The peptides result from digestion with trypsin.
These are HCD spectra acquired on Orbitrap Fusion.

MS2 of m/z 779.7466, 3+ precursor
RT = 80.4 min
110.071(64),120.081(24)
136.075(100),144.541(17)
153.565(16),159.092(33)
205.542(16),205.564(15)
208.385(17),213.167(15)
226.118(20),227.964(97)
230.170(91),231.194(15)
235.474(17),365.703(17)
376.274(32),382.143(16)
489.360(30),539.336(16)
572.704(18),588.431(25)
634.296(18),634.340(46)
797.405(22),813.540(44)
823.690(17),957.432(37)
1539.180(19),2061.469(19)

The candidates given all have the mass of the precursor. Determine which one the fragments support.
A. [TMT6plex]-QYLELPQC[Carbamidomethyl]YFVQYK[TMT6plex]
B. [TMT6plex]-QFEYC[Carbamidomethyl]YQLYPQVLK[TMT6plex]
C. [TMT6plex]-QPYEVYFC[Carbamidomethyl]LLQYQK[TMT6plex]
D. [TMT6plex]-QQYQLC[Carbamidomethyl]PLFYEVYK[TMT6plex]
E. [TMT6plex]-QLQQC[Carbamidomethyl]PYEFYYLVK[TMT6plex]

B, [TMT6plex]-QFEYC[Carbamidomethyl]YQLYPQVLK[TMT6plex].

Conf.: high, 99%
Fragment matches: 136.075 immonium Y | 230.170 intact tag | 634.340 b_3 | 813.540 y_5 | 957.432 b_5 | 376.274 y_1 | 489.360 y_2 | 588.431 y_3 | 120.081 immonium F | 797.405 b_4